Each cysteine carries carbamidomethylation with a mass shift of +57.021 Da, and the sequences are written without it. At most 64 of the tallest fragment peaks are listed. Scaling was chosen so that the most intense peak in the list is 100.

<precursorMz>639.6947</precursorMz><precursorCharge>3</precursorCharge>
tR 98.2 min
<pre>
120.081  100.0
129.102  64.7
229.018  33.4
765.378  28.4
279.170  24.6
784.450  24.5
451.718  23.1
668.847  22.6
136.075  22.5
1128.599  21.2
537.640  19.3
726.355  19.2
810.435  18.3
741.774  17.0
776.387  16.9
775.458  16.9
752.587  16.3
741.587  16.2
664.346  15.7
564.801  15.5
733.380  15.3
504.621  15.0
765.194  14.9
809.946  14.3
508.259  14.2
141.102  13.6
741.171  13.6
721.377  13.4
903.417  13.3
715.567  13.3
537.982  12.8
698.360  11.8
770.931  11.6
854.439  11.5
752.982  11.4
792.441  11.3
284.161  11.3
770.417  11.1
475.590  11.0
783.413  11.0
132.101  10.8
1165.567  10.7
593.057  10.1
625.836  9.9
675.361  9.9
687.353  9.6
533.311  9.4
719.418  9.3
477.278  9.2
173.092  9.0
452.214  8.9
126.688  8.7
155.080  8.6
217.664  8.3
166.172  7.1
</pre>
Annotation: F immonium at 120.081, y1 at 132.101, y2 at 279.170, PSV internal at 284.161, b7^2 at 451.718, b8^2 at 508.259, b9^2 at 564.801, b6 at 765.378, b13^2 at 770.417, b9 at 1128.599
Candidates, best first:
#1 (+42.01)-SFRFGQHLIKPSVVFL (90%)
Mods: acetylation on the N-terminus
Molecular formula: C93H141N23O21
Monoisotopic mass: 1916.0672 Da
Matched intensity: 28%
Bonds covered: 7 of 15
Source protein: Bis(5'-adenosyl)-triphosphatase (FHIT, P49789)
Protein's organism: Homo sapiens

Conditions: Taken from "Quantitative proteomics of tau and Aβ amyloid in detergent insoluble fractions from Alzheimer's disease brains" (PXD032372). Material from Homo sapiens was analysed. Proteolysis: Lys-N. Run on Orbitrap Eclipse, fragmented with HCD.